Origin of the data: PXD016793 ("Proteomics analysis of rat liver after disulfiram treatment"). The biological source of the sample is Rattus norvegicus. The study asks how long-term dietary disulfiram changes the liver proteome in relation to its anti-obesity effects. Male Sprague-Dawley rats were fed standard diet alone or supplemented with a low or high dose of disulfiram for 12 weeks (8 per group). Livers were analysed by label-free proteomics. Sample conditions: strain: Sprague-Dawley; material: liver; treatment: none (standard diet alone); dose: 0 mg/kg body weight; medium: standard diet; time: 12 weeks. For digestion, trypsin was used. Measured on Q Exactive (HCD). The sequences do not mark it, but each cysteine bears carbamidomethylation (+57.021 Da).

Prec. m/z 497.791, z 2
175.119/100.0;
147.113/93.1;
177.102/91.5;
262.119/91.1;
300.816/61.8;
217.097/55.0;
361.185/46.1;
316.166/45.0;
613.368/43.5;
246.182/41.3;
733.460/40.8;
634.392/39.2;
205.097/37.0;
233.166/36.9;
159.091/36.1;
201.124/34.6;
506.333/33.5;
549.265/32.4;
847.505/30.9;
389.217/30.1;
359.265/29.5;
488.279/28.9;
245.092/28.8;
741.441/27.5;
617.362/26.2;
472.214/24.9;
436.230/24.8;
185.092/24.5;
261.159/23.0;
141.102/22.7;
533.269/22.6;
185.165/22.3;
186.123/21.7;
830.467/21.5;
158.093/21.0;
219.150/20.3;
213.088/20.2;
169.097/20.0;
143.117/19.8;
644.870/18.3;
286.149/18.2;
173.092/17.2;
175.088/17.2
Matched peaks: 147.11 = y1, 245.09 = b2-NH3, 246.18 = y2, 262.12 = b2, 359.27 = y3, 361.19 = b3, 389.22 = int QFL, 472.21 = b4-NH3, 506.33 = y4, 617.36 = y5-NH3, 634.39 = y5, 733.46 = y6, 847.51 = y7
Proposed peptides:
* FNVQFLVK	very high
PTMs: none | Molecular formula: C49H75N11O11 | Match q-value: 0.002 | Source protein: Carbamoyl-phosphate synthase [ammonia], mitochondrial (Cps1, P07756) | Organism: Rattus norvegicus | Neutral mass: 993.567 Da | Termini: one end was not made by the enzyme | Order taken from the database: none